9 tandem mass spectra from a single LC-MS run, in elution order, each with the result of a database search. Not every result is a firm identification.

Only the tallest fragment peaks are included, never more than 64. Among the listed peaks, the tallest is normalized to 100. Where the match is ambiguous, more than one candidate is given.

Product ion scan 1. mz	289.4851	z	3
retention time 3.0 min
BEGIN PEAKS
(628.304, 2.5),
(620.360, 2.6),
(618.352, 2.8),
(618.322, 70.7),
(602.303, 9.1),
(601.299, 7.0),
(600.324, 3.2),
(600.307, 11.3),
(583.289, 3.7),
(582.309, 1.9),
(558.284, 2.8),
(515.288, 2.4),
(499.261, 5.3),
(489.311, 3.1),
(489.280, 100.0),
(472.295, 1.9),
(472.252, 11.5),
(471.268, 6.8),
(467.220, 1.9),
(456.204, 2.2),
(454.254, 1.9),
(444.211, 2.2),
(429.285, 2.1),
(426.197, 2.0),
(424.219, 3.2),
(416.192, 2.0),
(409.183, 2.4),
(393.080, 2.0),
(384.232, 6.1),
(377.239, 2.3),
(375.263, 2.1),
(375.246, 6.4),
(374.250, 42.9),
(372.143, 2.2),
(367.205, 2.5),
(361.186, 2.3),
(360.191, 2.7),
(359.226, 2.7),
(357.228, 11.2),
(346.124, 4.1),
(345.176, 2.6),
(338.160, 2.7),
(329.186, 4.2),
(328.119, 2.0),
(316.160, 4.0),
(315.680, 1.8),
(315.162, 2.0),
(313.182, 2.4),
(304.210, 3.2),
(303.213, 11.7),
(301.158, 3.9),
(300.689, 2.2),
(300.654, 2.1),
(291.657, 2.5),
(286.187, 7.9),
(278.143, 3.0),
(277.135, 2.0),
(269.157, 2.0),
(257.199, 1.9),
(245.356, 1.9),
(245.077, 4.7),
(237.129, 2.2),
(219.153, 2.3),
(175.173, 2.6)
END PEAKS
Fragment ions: {"303.213": "y2 +KR", "374.250": "y3 +A", "489.280": "y4 +D", "618.322": "y5 +E", "360.191": "y6++ +T", "286.187": "y2-NH3", "357.228": "y3-NH3", "471.268": "y4-H2O", "472.252": "y4-NH3", "600.307": "y5-H2O", "601.299": "y5-NH3", "300.654": "y5-H2O++", "338.160": "b6-NH3++", "245.077": "internal-ED", "346.124": "internal-TED", "444.211": "internal-EDAK"}
Peptide: FTEDAKR (0.99)

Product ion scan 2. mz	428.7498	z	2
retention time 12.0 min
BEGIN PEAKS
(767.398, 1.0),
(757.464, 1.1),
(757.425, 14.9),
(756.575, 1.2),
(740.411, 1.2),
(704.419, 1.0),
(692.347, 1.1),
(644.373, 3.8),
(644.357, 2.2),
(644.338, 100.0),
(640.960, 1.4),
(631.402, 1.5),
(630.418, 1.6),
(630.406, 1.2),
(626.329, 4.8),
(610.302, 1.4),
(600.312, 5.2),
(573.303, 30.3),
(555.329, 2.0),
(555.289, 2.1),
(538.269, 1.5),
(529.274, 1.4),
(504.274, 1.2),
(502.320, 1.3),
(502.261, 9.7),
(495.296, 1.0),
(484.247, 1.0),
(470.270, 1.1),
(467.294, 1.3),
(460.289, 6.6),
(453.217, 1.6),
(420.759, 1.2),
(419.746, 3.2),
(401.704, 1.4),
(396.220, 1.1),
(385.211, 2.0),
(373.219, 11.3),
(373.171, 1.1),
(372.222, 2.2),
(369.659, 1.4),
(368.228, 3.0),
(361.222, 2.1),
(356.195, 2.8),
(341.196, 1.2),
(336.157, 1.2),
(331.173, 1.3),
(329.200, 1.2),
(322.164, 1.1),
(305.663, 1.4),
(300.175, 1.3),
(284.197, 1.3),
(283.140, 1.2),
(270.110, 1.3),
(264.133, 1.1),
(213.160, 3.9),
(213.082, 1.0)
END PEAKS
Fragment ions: {"502.261": "y4", "573.303": "y5 +A", "644.338": "y6 +A", "757.425": "y7 +L", "213.160": "b2 +VL", "284.197": "b3 +A", "740.411": "y7-NH3", "419.746": "precursor-H2O++"}
Peptide: VLAANNVR (0.55); else other (0.45)

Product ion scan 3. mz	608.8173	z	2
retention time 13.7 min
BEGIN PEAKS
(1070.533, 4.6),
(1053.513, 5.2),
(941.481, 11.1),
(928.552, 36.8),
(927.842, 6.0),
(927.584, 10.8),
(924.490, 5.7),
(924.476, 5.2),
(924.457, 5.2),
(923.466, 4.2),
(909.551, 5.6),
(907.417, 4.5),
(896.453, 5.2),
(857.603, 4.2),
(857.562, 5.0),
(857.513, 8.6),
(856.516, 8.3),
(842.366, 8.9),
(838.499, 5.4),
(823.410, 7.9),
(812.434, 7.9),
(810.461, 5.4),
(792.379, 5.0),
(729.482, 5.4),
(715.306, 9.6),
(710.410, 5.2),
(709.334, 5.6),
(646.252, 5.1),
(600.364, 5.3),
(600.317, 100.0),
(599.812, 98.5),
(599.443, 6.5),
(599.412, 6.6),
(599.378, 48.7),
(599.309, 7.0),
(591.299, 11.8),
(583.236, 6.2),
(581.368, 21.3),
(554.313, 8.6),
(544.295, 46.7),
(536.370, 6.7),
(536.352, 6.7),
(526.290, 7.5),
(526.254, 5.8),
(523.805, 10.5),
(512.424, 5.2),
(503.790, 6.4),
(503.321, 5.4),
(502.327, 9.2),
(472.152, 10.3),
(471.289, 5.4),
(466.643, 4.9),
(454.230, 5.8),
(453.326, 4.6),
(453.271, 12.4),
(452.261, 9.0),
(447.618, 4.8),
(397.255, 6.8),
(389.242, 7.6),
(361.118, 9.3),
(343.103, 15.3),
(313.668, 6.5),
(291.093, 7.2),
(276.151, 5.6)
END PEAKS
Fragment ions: {"276.151": "y2 +EK", "389.242": "y3 +I", "502.327": "y4 +L", "544.295": "y11++", "715.306": "b8", "941.481": "b10 +LI", "1070.533": "b11 +E", "923.466": "b10-H2O", "599.812": "precursor-H2O++", "600.317": "precursor-NH3++"}
Peptide: EMVGSGPGLIEK (0.50); else other (0.50)

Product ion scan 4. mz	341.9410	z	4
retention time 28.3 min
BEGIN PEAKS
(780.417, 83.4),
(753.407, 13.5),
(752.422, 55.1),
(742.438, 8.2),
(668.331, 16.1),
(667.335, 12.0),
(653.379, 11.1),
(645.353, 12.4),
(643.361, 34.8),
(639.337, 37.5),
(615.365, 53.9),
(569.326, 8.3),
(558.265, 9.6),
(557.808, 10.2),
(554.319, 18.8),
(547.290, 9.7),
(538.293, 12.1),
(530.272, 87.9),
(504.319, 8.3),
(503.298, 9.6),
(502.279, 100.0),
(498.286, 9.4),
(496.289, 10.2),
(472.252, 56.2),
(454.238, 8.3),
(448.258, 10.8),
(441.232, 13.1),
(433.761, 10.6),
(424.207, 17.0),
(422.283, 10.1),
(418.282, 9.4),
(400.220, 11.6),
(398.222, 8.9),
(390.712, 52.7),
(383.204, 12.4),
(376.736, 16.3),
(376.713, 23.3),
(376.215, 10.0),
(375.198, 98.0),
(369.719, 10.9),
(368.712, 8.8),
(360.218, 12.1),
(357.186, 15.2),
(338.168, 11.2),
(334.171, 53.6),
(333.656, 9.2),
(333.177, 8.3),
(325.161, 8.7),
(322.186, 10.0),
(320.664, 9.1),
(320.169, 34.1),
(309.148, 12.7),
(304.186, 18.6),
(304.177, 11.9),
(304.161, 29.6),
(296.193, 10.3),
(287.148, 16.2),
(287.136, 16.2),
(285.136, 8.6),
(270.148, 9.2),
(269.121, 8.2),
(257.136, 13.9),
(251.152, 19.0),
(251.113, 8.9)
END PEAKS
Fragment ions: {"304.161": "y2 +ER", "375.198": "y3 +A", "472.252": "y4 +P", "557.808": "y9++", "251.152": "b2 +IH", "398.222": "b3 +F", "554.319": "b4 +R", "780.417": "b6 +PE", "390.712": "b6++", "287.136": "y2-NH3", "357.186": "y3-H2O", "454.238": "y4-H2O", "752.422": "a6", "383.204": "internal-RPE", "496.289": "internal-RPEL", "530.272": "internal-FRPE", "538.293": "internal-HFRP"}
Peptide: IHFRPELPAER (0.99)

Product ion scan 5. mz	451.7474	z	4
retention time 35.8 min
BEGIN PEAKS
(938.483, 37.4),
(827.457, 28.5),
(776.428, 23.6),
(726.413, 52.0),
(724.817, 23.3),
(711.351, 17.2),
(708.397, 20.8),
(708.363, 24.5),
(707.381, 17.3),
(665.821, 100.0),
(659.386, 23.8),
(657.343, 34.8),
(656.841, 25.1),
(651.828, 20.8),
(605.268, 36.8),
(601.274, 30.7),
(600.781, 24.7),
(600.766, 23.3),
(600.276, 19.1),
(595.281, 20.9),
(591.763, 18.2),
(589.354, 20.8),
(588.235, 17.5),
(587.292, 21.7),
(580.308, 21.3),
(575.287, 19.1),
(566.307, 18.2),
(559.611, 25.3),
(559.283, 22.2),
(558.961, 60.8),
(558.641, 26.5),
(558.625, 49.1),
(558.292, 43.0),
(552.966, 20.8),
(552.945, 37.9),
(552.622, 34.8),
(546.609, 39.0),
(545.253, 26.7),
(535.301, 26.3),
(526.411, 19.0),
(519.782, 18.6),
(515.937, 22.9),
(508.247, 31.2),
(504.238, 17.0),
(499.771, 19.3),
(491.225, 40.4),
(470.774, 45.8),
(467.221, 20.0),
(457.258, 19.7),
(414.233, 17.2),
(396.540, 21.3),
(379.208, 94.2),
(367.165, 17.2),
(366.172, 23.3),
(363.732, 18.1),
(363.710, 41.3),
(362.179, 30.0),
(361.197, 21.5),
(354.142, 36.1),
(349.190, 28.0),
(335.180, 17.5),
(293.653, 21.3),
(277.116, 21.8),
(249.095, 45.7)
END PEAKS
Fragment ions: {"589.354": "y5", "726.413": "y6 +H", "363.710": "y6++", "827.457": "y7 +T", "414.233": "y7++", "470.774": "y8++ +L", "535.301": "y9++ +E", "656.841": "y11++ +EN", "379.208": "b3 +LQH", "665.821": "b11++", "708.397": "y6-H2O", "361.197": "b3-H2O", "362.179": "b3-NH3", "354.142": "internal-THD", "467.221": "internal-LTHD", "508.247": "internal-QHLE", "657.343": "y11++ isotope"}
Peptide: LQHLENELTHDIITK (0.99)

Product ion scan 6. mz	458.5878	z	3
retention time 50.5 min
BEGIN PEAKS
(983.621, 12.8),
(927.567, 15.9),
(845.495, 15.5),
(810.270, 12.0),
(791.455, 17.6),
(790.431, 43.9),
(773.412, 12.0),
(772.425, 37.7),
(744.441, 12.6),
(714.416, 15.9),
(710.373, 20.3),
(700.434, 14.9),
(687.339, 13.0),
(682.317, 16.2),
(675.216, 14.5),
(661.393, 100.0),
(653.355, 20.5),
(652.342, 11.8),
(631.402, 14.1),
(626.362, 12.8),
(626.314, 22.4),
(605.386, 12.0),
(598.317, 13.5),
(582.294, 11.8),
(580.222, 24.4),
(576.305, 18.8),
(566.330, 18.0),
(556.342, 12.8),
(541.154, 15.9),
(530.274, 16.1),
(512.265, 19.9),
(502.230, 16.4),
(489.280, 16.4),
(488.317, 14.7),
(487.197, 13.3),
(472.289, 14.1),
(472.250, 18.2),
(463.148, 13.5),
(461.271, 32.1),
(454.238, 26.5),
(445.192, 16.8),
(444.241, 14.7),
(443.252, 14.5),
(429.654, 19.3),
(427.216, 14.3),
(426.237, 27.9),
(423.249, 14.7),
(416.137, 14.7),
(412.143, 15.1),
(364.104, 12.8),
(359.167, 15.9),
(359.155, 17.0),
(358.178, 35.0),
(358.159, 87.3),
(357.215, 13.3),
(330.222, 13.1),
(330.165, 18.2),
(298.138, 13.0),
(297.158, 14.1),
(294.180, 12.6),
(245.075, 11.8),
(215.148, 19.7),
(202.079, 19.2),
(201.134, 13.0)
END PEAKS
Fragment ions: {"461.271": "y4", "661.393": "y6 +SI", "790.431": "y7 +E", "358.159": "b3 +LED", "444.241": "y4-NH3", "556.342": "y5-H2O", "772.425": "y7-H2O", "773.412": "y7-NH3", "443.252": "y8-H2O++", "566.330": "b5-H2O", "330.165": "a3"}
Peptide: LEDILESINSIK (0.90)

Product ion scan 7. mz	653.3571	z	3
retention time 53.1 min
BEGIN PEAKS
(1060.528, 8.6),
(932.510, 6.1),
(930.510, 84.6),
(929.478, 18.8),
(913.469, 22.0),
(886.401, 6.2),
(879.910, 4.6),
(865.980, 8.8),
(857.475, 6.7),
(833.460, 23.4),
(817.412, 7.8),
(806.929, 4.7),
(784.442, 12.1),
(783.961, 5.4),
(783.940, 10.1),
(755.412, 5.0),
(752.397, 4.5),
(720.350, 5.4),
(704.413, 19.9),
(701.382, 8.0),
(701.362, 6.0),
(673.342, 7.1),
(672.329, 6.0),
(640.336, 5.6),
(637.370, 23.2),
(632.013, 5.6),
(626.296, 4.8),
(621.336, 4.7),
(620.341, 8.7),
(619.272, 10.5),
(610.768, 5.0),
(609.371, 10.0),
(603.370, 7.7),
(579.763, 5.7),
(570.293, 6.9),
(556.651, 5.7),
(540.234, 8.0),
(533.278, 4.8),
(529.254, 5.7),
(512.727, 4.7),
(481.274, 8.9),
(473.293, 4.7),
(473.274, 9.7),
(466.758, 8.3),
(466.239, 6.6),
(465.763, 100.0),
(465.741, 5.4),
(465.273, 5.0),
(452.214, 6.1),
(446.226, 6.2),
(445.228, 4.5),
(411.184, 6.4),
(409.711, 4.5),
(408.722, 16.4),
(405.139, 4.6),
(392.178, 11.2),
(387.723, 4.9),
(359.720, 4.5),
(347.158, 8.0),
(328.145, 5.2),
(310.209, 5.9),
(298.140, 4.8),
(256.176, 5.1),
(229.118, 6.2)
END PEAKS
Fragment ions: {"603.370": "y5", "704.413": "y6 +T", "833.460": "y7 +E", "930.510": "y8 +P", "465.763": "y8++", "783.940": "y15++", "229.118": "b2 +DL", "392.178": "b3 +Y", "701.382": "b6 +PVI", "929.478": "b9 +NGG", "408.722": "y7-NH3++", "620.341": "y12-H2O++", "570.293": "b5-H2O", "445.228": "internal-TTEL", "473.274": "internal-LYPV", "481.274": "internal-PVING", "784.442": "y15++ isotope"}
Peptide: DLYPVINGGVPETTELLK (0.90)

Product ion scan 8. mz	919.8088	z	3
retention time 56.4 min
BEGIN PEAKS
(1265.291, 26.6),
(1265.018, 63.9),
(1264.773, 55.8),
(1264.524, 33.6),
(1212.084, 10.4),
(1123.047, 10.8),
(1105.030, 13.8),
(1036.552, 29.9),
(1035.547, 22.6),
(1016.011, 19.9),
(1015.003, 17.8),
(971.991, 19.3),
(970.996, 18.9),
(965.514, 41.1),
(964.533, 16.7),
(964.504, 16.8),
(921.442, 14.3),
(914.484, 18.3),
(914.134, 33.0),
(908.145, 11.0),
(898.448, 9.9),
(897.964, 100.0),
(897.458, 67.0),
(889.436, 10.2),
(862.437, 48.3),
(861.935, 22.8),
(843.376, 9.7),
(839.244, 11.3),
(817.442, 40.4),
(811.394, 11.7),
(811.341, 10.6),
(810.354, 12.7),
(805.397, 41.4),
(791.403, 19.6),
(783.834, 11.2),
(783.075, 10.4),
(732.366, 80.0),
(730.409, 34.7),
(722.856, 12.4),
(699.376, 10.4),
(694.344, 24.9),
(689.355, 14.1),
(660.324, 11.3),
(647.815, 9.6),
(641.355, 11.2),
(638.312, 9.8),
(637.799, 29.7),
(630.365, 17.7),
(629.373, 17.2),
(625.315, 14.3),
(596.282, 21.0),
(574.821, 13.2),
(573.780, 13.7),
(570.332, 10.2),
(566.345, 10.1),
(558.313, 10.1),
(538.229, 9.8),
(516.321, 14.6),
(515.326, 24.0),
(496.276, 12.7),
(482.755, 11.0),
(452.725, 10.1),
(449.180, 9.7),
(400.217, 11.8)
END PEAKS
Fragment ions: {"515.326": "y5", "629.373": "y6 +N", "730.409": "y7 +T", "817.442": "y8 +S", "964.504": "y9 +F", "482.755": "y9++", "1035.547": "y10 +A", "574.821": "y11++ +I", "596.282": "b11++", "805.397": "b15++", "861.935": "b16++ +I", "897.458": "b17++ +A", "970.996": "b18++ +F", "400.217": "y8-H2O++", "637.799": "b12-H2O++", "694.344": "b13-H2O++", "722.856": "b14-H2O++", "914.134": "precursor-NH3+++", "897.964": "b17++ isotope"}
Peptide: (pyro)-QLHYVGHSQGTTIGFIAFSTNPSLAK (0.90)

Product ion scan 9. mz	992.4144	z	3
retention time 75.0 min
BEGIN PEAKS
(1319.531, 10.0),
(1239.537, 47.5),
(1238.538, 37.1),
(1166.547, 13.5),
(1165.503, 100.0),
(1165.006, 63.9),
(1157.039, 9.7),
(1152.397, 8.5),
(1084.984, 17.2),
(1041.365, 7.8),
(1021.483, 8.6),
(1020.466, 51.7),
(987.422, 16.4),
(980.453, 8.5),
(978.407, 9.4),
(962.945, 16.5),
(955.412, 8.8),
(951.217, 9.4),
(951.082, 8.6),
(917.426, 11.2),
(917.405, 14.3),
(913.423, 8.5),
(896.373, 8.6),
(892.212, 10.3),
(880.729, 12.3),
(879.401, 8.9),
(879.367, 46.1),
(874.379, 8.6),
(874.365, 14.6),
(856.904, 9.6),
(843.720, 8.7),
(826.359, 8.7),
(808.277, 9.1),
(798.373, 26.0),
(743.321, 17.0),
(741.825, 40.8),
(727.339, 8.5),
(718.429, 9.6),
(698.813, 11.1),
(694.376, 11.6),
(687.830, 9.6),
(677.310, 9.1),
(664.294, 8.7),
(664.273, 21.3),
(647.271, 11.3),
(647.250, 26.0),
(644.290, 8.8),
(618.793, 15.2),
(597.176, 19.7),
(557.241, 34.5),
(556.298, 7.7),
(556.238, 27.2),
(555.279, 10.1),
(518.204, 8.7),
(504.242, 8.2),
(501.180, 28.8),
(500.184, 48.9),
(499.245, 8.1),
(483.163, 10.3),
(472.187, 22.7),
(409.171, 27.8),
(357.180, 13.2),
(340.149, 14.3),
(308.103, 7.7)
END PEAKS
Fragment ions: {"741.825": "y12++", "798.373": "y13++ +L", "962.945": "y16++ +TDL", "1020.466": "y17++ +D", "1084.984": "y18++ +E", "1165.006": "y19++ +C(cam)", "1238.538": "y20++ +F", "879.367": "y21+++ +C(cam)", "955.412": "y23+++ +DL", "340.149": "b3 +(pyro)-QDL", "500.184": "b4 +C(cam)", "647.250": "b5 +F", "1152.397": "b9", "483.163": "b4-NH3", "472.187": "a4", "1165.503": "y19++ isotope"}
Peptide: (pyro)-QDLC(cam)FC(cam)EDTDLLSC(cam)VC(cam)HTLAEYSR (0.90)

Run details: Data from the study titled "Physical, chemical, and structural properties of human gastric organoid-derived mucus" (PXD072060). The study covers Homo sapiens and Sus scrofa domesticus. Enzymatic digestion was performed using trypsin. Instrument used: Bruker Daltonics timsTOF series.